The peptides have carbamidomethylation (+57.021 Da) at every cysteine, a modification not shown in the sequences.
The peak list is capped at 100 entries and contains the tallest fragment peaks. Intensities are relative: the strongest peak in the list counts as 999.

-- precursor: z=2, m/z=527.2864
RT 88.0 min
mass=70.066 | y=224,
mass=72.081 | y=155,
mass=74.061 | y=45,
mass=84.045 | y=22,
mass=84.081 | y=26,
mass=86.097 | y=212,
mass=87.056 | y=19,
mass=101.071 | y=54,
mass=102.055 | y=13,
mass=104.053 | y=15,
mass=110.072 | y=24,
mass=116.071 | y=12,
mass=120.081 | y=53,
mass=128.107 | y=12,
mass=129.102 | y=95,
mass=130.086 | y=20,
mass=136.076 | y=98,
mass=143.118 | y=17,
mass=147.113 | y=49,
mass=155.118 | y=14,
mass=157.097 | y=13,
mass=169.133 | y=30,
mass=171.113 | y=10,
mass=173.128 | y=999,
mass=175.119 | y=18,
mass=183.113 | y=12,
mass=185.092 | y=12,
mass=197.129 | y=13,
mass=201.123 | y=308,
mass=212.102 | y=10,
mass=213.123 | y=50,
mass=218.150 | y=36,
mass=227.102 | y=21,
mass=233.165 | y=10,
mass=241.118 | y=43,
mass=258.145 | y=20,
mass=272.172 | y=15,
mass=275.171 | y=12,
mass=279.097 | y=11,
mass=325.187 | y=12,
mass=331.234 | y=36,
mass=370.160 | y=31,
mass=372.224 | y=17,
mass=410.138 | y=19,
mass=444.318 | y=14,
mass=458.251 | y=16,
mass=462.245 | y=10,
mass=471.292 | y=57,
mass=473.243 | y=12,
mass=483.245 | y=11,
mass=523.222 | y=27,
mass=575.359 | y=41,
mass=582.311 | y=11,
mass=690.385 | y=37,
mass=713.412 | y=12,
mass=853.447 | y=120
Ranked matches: {"TVYDMLLAK": 0.99}
Formula: C48H80N10O14S | Calculated monoisotopic mass: 1052.5576 Da | Error: +0.6 ppm | Explained intensity: 72% | Source protein: Thioesterase domain-containing protein (CNAG_07361, J9VJ33) | Location: 186-194 | Neutral mass: 1052.558 Da
Fragment matches:
72.081: immonium V
74.061: a_1
84.081: immonium K-NH3
86.097: immonium L/I
104.053: immonium M
129.102: y_1-H2O
130.086: y_1-NH3
136.076: immonium Y
147.113: y_1
173.128: a_2
183.113: b_2-H2O
201.123: b_2
218.150: y_2
279.097: int YD
331.234: y_3
410.138: int YDM
444.318: y_4
473.243: int DMLL
523.222: int YDML
575.359: y_5
690.385: y_6
853.447: y_7

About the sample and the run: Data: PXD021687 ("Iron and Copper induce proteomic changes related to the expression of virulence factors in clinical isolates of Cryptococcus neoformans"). The analysed material came from Cryptococcus neoformans VNI. Cells were broken by bead beating in lysis buffer and the cytoplasmic extract was cleaned on a concentrator gel. Proteins were reduced, alkylated and digested in-gel with trypsin. Label-free nanoLC-MS/MS was run on an EASY-nLC1000 with a Q Exactive HF. Enzyme used for proteolysis: trypsin. Analysis was carried out on Q Exactive HF.